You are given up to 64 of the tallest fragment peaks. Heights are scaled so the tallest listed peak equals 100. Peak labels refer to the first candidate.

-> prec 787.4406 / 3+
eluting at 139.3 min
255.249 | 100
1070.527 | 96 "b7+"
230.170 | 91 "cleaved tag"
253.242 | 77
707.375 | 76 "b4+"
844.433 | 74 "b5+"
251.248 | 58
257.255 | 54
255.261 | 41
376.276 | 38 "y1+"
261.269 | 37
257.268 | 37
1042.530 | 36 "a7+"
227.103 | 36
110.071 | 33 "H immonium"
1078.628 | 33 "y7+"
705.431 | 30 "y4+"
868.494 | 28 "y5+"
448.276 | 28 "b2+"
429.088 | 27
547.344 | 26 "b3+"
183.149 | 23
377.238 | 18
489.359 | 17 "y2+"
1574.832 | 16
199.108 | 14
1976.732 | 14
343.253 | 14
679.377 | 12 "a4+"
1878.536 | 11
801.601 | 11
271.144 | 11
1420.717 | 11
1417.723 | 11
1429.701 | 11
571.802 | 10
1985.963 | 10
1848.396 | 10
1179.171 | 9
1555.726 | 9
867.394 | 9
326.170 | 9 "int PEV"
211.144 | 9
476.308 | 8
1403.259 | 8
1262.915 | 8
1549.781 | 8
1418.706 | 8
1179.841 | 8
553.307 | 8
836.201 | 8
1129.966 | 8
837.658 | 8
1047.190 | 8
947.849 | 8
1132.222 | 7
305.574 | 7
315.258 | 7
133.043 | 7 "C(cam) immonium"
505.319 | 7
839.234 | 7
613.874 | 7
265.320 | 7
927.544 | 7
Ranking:
1. [+229.1629]-AFVC[+57.0215]HPEVLPIYSELK[+229.1629] | 0.98
Molecular formula: C105[13C]8H176N22[15N]2O28S; Share of listed intensity explained: 43%; Bond coverage: 10 of 15; Protein match: Solute carrier family 38 member 4 (A0A3Q2E8X7); Protein positions: 297-312; Stretches of unproven order: A1-F2, P6-E7, V8-L9, P10-I11, S13-E14

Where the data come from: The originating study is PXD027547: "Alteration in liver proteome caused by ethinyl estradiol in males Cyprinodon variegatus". The sample originates from Cyprinodon variegatus. Recorded for this sample: run type: fraction series; material: liver; sex: male; TMT mix: 5 ethinyl estradiol 100 ng/L pools and 5 solvent control (DMSO) pools; time: 7 days exposure. Digest: trypsin. Acquisition instrument: LTQ Orbitrap Elite.